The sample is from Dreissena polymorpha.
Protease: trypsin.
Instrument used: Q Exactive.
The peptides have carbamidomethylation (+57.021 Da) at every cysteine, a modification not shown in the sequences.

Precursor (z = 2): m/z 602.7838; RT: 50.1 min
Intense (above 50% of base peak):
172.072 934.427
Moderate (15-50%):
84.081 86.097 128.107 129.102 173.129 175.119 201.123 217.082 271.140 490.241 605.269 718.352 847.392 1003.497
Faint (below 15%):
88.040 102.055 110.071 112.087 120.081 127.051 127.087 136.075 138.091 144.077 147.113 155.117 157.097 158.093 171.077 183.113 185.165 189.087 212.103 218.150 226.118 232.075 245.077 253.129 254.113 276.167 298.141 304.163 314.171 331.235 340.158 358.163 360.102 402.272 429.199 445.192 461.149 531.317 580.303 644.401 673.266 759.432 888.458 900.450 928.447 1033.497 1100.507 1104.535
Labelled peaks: [(175.119, "y1"), (304.163, "y2"), (490.241, "y3"), (605.269, "y4"), (718.352, "y5"), (847.392, "y6"), (934.427, "y7"), (1033.497, "y8"), (172.072, "b2"), (271.140, "b3"), (158.093, "y1-NH3"), (253.129, "b3-H2O"), (254.113, "b3-NH3"), (340.158, "b4-H2O"), (144.077, "a2"), (129.102, "int. GV-CO"), (157.097, "int. GV"), (189.087, "int. SE-CO"), (217.082, "int. SE"), (358.163, "int. EID"), (86.097, "Imm-L/I"), (88.040, "Imm-D"), (102.055, "Imm-E"), (112.087, "Imm-R-NH3")]
Peptide: NGVSEIDWER (confident, 99%)
Mods: none | Molecular formula: C51H77N15O19 | Precursor error: +0.9 ppm | Explained intensity: 56% | Cleavages seen: 8 of 9 | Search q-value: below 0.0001 | Measured neutral mass: 1203.553 Da | Order taken from the database: N1-G2
Probably co-isolated: VTDEDLEAIAK (2+, m/z 602.31): y1 147.113, b2 201.123, y2 218.150, y3 331.235, y4 402.272, b4 445.192, y5 531.317, y6 644.401, y9 1003.497, y10 1104.535